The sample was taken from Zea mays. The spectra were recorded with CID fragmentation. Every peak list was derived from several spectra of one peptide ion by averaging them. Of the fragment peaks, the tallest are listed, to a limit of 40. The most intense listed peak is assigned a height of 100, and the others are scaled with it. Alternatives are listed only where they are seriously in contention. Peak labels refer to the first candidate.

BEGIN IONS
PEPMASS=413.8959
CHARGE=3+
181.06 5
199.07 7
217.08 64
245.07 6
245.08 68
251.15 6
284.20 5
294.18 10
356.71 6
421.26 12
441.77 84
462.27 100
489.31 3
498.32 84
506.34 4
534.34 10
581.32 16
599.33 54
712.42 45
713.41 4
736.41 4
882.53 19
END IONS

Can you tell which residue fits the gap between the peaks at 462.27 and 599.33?
The difference is 137.06, which corresponds to histidine (H), residue mass 137.06.

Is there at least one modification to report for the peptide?
No, nothing to report.

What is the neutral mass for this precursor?
Neutral mass = 3 × (m/z − 1.00728) = 1238.666 Da.

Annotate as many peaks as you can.
| m/z | ion |
|---|---|
| 217.08 | a2 |
| 245.08 | b2 |
| 251.15 | int. LH |
| 284.20 | int. LGL |
| 294.18 | y2 |
| 356.71 | y6^2 |
| 421.26 | int. GLLH |
| 441.77 | y8^2 |
| 462.27 | y4 |
| 498.32 | y9^2 |
| 599.33 | y5 |
| 712.42 | y6 |
| 713.41 | y6+i |
| 882.53 | y8 |

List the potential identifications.
DELGLLHPAFK
Estimated confidence: near certain

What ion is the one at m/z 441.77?
m/z 441.77 is due to y8^2, that is, the last 8 residues (GLLHPAFK), charge 2+.

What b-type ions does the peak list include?
b2.

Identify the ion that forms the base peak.
You are looking at y4 at m/z 462.27, which corresponds to the last 4 residues (PAFK), charge 1+.

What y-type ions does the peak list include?
y2, y4, y5, y6, y8 and y9.